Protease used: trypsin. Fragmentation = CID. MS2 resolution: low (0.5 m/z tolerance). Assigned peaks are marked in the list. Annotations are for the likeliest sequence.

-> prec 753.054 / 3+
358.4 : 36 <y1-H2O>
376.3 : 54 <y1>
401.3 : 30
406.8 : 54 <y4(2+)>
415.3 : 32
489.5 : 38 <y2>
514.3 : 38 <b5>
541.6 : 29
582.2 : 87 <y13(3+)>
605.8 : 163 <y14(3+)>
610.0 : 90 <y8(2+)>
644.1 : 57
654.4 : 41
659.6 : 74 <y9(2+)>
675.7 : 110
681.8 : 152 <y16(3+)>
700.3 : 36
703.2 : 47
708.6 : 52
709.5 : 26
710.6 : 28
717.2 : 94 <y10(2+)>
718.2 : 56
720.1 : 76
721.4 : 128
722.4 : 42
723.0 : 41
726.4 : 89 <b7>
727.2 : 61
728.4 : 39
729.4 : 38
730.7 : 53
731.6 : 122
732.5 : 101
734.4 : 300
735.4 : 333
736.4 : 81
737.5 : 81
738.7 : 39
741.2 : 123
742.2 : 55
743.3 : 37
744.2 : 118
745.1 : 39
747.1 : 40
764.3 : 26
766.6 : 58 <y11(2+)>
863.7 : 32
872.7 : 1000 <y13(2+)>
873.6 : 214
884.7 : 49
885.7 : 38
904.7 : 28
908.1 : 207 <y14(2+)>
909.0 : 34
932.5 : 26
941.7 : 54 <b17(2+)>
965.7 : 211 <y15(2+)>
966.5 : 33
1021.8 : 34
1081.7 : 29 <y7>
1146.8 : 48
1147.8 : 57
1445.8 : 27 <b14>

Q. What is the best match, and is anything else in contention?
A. {"VDIDAPDVDVHGPDWHLK(tmt)": 0.99}

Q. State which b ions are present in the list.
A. b5, b7, b14 and b17.

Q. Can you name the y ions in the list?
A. y1, y2, y4, y7, y8, y9, y10, y11, y13, y14, y15 and y16.